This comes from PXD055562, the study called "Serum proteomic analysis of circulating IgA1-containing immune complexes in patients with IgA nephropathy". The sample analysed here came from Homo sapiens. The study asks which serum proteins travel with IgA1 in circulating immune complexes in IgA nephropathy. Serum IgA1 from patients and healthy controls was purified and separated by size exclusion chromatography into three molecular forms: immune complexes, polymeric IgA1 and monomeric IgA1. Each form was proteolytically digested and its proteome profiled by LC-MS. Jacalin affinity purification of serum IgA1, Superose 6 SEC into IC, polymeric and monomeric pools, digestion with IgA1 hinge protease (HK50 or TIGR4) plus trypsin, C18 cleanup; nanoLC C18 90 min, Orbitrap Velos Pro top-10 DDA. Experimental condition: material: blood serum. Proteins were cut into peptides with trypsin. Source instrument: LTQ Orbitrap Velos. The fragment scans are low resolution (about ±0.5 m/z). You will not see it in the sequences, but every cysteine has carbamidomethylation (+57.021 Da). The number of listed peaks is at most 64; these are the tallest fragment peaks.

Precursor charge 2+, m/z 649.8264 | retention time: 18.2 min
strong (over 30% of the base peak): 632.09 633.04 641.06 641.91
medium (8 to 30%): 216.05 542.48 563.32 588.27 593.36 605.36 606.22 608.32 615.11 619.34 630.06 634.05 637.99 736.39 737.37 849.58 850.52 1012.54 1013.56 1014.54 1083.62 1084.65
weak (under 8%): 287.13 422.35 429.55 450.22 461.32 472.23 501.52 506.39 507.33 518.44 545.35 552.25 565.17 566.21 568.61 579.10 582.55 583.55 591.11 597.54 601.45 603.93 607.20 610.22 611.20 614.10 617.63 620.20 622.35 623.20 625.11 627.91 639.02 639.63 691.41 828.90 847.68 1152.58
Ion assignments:
461.32 → y4
608.32 → y5 +M[Oxidation]
736.39 → y6 +Q
849.58 → y7 +L
1012.54 → y8 +Y
1083.62 → y9 +A
542.48 → y9²⁺
216.05 → b2 +NT
287.13 → b3 +A
450.22 → b4 +Y
563.32 → b5 +L
691.41 → b6 +Q
1152.58 → b10
545.35 → b5-H2O
422.35 → a4
641.06 → parent-H2O²⁺
737.37 → y6+i
850.52 → y7+i
1084.65 → y9+i
Possible sequences:
1. NTAYLQM[Oxidation]NSLK: 0.99
Modifications: oxidation on M7 | Protein match: Immunoglobulin heavy variable 3-73 (IGHV3-73, A0A0B4J1V6) | Residues: 98-108 | Taxon: Homo sapiens | Precursor neutral mass: 1297.638 Da